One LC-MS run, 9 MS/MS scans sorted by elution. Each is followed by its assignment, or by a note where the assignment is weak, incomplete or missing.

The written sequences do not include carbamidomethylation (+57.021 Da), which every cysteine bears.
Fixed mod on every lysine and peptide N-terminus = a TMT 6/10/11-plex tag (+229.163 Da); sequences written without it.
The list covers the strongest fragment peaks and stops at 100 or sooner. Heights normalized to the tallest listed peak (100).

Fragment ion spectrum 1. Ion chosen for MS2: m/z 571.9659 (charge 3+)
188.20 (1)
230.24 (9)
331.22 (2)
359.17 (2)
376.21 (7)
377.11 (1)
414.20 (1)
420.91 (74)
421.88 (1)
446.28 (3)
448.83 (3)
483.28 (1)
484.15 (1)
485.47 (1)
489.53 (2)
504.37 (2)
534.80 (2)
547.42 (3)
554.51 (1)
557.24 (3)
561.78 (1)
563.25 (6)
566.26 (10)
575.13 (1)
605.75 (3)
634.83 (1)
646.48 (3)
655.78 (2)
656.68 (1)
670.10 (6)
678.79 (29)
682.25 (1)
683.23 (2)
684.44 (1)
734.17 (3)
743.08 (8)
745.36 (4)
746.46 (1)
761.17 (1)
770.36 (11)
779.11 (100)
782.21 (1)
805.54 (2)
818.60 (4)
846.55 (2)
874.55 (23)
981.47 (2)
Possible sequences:
1. ESEAVEWQQK with a sodium ion in place of a proton (+21.982 Da); the site is not settled 90%
Measured neutral mass: 1712.876 Da
Marked peaks: 678.79 y9^2+ | 566.26 p-H2O^3+ | 376.21 y1 | 745.36 b5 | 818.60 y4 | 446.28 b2 | 605.75 b8^2+ | 557.24 b3-H2O | 646.48 b4 | 547.42 a3 | 448.83 b6^2+ | 359.17 b1 | 377.11 y1 iso1 | 746.46 b5 iso1

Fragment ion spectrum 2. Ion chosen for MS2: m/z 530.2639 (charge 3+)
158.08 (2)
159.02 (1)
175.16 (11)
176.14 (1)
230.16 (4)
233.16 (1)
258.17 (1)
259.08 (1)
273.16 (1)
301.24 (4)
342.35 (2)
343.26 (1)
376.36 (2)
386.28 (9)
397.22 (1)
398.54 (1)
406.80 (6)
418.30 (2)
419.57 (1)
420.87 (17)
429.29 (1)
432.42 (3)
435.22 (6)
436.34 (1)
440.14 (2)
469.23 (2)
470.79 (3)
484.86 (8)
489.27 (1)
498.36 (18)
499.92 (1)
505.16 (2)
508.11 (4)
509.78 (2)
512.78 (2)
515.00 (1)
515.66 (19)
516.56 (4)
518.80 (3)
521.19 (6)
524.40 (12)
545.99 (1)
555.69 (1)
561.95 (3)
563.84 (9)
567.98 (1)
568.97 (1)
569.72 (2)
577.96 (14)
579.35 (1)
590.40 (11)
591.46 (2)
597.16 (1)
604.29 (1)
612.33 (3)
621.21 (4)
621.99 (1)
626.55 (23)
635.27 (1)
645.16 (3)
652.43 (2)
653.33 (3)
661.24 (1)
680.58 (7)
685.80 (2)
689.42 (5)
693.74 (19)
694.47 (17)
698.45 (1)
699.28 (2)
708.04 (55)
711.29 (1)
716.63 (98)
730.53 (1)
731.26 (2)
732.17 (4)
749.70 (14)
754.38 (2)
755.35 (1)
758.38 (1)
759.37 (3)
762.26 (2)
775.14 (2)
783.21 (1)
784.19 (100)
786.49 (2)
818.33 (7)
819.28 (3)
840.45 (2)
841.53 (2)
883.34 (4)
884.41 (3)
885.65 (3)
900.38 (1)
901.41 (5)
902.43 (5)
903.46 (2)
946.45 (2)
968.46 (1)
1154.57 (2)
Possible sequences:
1. AMTGVEQWPYR + a sodium ion in place of a proton (+21.982 Da) (site open) 40%
Measured neutral mass: 1587.770 Da
Marked peaks: 708.04 b10^2+ | 626.55 b9^2+ | 420.87 b6^2+ | 577.96 b8^2+ | 524.40 p-H2O^3+ | 590.40 b4 | 175.16 y1 | 484.86 b7^2+ | 435.22 y3 | 689.42 b5 | 301.24 b1 | 621.21 y4 | 432.42 b2 | 591.46 b4 iso1 | 436.34 y3 iso1

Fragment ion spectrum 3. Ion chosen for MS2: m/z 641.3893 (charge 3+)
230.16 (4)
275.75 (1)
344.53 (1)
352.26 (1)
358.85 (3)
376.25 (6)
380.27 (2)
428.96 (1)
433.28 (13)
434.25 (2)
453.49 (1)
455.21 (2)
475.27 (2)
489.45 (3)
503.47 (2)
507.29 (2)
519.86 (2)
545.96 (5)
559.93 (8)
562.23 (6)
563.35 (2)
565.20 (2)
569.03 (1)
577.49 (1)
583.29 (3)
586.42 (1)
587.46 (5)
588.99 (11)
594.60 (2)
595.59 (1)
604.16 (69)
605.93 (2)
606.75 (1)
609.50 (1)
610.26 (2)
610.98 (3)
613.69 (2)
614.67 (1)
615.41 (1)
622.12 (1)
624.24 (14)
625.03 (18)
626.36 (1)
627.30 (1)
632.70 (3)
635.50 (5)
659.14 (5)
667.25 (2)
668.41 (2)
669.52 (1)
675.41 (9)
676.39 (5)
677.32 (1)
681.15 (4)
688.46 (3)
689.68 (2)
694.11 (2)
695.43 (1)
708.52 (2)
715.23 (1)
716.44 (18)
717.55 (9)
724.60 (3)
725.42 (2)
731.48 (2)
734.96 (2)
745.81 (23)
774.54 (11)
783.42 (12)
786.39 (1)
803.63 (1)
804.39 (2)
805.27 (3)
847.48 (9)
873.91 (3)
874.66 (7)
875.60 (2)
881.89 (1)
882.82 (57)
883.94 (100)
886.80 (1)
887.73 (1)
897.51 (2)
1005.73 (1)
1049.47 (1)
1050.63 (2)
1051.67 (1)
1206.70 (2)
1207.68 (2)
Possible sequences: unidentified
Measured neutral mass: 1921.146 Da

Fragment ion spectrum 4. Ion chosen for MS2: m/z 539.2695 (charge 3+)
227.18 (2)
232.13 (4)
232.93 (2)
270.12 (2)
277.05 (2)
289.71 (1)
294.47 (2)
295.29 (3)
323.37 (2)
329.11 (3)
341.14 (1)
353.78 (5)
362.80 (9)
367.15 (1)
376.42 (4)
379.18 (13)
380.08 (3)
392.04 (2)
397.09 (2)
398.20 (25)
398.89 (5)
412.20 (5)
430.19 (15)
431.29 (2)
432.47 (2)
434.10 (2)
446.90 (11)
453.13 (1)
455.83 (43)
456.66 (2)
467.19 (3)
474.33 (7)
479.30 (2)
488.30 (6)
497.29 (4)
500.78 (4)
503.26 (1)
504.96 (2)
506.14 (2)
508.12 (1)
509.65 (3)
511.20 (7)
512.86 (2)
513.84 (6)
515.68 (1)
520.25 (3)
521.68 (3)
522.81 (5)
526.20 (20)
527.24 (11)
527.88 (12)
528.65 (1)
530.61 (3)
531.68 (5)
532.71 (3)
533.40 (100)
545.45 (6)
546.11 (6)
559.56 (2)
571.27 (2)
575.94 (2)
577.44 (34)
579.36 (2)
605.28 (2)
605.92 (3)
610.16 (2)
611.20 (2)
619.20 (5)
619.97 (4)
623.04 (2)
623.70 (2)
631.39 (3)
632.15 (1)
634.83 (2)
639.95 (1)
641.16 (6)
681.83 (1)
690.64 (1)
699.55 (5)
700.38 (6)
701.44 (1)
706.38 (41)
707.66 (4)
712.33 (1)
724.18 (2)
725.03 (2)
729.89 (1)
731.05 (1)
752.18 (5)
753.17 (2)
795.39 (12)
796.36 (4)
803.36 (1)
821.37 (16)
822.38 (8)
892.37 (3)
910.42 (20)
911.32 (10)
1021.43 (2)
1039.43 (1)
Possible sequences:
1. VTFEDAT(-h2o)DFFGR 55%
2. VTFEDATD(-h2o)FFGR 35%
Too few site-determining ions to place the modification firmly.
Measured neutral mass: 1614.787 Da
Marked peaks (top candidate): 533.40 p-H2O^3+ | 455.83 y8^2+ | 706.38 b4 | 577.44 b3 | 398.20 y7^2+ | 910.42 y8 | 526.20 y4 | 821.37 b5 | 430.19 b2 | 379.18 y3 | 795.39 y7 | 446.90 b6^2+ or y8-H2O^2+ | 911.32 y8 iso1 | 362.80 y6^2+ | 822.38 b5 iso1 | 796.36 y7 iso1 | 232.13 y2 | 520.25 y9^2+ | 380.08 y3 iso1 | 329.11 b1 | 431.29 b2 iso1

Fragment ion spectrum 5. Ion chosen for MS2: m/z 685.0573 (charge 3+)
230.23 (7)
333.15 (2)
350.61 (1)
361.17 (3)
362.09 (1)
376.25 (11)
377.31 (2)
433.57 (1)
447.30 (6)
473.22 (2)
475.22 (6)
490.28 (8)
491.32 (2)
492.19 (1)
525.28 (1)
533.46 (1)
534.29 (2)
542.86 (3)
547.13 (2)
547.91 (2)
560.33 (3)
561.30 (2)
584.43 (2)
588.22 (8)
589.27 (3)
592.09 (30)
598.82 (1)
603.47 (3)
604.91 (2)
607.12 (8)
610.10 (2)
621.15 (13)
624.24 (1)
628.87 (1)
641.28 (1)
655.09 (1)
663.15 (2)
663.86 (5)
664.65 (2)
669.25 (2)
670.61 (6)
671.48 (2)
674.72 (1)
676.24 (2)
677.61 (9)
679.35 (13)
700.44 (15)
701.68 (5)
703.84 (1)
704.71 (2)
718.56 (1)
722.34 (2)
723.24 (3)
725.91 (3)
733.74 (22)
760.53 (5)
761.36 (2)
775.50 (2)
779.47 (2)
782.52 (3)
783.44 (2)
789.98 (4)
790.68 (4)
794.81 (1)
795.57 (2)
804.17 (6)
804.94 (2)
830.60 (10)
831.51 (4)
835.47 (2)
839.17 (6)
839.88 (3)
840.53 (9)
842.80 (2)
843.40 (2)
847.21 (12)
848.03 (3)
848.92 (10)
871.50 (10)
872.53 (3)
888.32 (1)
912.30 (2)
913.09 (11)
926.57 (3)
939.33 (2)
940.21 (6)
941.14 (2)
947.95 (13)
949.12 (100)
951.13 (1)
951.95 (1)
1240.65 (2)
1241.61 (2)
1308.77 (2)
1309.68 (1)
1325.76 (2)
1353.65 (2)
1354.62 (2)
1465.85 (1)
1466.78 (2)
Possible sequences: unassigned
Measured neutral mass: 2052.150 Da

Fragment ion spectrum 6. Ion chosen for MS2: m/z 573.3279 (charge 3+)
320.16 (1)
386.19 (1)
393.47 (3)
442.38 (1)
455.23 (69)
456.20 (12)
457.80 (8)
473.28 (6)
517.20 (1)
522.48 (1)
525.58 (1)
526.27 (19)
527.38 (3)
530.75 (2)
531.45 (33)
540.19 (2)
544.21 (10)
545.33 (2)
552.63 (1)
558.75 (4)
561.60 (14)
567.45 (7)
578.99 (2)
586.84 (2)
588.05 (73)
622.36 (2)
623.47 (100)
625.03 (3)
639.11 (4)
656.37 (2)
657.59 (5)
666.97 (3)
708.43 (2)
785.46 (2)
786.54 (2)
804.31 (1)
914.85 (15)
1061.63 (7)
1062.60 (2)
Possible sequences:
1. LVTLEEFLAST(-h2o)QR 85%
Mods: dehydration on T11; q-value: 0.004; Measured neutral mass: 1716.962 Da
Marked peaks: 623.47 b9^2+ | 588.05 b8^2+ | 455.23 y4-H2O | 531.45 b7^2+ | 526.27 y5-H2O | 914.85 b6 | 456.20 y4-H2O iso1 | 544.21 y5 | 457.80 b6^2+ | 567.45 p-H2O^3+ | 1061.63 b7 | 473.28 y4 | 657.59 y6 | 639.11 y11^2+ | 666.97 b10^2+ | 578.99 b8-H2O^2+ | 785.46 b5 | 545.33 y5 iso1

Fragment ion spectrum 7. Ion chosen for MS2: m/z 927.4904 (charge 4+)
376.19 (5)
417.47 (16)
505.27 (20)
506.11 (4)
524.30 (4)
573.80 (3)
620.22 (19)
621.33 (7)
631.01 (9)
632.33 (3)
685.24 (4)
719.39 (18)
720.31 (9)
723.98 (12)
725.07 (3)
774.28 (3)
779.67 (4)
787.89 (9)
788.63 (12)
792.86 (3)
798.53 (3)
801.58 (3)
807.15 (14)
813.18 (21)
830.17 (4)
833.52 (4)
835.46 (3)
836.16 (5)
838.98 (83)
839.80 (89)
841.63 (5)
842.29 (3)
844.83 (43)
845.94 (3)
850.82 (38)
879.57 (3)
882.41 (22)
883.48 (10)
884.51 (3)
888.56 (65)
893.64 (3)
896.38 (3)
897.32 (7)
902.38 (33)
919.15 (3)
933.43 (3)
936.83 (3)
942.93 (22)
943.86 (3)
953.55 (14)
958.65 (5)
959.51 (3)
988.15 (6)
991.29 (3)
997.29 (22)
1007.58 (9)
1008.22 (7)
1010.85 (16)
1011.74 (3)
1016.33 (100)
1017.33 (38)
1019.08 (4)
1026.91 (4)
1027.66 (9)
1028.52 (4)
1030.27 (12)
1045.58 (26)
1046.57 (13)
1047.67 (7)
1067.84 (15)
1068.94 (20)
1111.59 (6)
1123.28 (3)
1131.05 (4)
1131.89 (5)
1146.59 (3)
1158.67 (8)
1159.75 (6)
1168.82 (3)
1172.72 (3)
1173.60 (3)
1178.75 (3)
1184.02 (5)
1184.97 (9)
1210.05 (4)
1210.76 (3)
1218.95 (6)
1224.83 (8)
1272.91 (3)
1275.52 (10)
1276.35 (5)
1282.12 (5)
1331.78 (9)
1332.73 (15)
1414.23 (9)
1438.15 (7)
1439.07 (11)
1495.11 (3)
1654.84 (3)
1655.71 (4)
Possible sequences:
1. KMDLTVNGEQLDLDPGQTLIYYVDEK with a sodium ion in place of a proton (+21.982 Da) (unlocalised) 90%
Measured neutral mass: 3705.932 Da
Marked peaks: 844.83 b11^2+ | 902.38 b12^2+ | 1045.58 y6 | 882.41 y5 | 505.27 y2 | 620.22 y3 | 719.39 y4 | 417.47 b3^2+ | 1010.85 y15^2+ | 1046.57 y6 iso1 | 723.98 b9^2+ | 883.48 y5 iso1 | 1275.52 b19^2+ | 1331.78 b20^2+ | 787.89 b10^2+ | 631.01 b7^2+ | 720.31 y4 iso1 | 1158.67 y7 | 621.33 y3 iso1 | 1159.75 y7 iso1 | 376.19 y1 | 958.65 b13^2+ | 506.11 y2 iso1 | 833.52 b3 | 524.30 b5^2+ | 1131.05 y17^2+ | 1026.91 b14^2+ | 573.80 b6^2+ | 896.38 y13^2+ | 1146.59 b6 | 1654.84 y12

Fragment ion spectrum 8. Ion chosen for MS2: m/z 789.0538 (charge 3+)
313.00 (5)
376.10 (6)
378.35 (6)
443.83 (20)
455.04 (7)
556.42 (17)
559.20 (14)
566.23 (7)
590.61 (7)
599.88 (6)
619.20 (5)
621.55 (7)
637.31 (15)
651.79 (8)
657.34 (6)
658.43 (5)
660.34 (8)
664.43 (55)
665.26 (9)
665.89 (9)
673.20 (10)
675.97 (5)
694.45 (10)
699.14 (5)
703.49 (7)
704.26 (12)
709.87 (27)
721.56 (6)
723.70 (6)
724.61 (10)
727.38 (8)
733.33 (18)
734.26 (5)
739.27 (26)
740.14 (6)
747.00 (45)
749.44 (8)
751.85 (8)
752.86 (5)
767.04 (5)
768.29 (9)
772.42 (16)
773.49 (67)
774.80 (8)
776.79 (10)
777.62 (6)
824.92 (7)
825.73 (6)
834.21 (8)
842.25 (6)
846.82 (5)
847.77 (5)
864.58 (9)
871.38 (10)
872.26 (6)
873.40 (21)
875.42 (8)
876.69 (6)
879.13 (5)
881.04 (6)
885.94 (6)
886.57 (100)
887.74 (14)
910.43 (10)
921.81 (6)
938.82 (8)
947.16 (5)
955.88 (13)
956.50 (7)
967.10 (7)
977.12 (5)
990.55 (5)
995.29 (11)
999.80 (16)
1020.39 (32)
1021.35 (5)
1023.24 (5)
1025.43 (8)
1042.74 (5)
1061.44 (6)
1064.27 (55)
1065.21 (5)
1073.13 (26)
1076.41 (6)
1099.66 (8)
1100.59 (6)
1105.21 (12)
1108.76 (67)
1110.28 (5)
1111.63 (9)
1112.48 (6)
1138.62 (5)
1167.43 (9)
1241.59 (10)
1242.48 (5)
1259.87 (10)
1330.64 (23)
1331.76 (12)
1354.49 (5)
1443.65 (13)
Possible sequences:
1. ETVTILPGASFFSSDESFAM 99%
Mods: only the fixed ones; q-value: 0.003; Measured neutral mass: 2364.140 Da
Marked peaks: 886.57 b6 | 1108.76 b19^2+ | 773.49 b5 | 1064.27 b18-H2O^2+ | 664.43 b11-H2O^2+ | 747.00 b12^2+ | 1020.39 y9 | 1073.13 b18^2+ | 873.40 y8 | 443.83 b6^2+ | 999.80 b17^2+ | 887.74 b6 iso1 | 559.20 b3 | 955.88 b16^2+ | 1167.43 y10 | 768.29 y7-H2O | 1111.63 b9 | 660.34 b4 | 566.23 y5-H2O | 1112.48 b9 iso1 | 599.88 b10^2+ | 1021.35 y9 iso1

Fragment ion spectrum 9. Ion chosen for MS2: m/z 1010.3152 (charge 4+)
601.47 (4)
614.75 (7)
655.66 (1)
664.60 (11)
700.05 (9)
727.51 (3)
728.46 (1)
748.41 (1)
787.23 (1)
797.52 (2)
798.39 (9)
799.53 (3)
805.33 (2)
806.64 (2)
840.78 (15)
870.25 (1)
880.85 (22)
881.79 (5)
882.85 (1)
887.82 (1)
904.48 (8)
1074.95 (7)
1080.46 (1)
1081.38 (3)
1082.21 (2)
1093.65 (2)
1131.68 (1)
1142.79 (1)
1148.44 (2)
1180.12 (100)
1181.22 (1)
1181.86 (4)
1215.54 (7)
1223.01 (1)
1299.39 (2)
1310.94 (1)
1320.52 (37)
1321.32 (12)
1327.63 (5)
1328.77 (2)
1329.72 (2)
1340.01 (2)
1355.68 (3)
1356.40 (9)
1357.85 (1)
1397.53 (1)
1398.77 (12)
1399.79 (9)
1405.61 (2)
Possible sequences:
1. SEPALAPADFVAPLAPLPIPSN(deam)LFVPTPVSSVRPQGR 40%
2. SEPALAPADFVAPLAPLPIPSNLFVPTPVSSVRPQGR picked at isotope +1 10%
3. SEPALAPADFVAPLAPLPIPSNLFVPTPVSSVRPQ(deam)GR 10%
Measured neutral mass: 4037.232 Da
Marked peaks (top candidate): 1180.12 y22^2+ | 1320.52 y25^2+ | 880.85 y25^3+ | 840.78 b15^2+ | 1398.77 b12 | 664.60 b11^2+ | 700.05 b12^2+ | 798.39 b6 | 1356.40 y26^2+ | 1399.79 b12 iso1 | 904.48 y26^3+ | 1215.54 y23^2+ | 1327.63 b11 | 727.51 b5 | 1328.77 b11 iso1 | 728.46 b5 iso1

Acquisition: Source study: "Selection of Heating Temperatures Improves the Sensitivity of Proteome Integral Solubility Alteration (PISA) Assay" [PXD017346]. This one is from Homo sapiens. Conditions of this sample: material: cell line lysate. Digested with trypsin. Instrument and fragmentation method: Orbitrap Fusion, CID. Expect fragment mass errors of up to 0.5 m/z.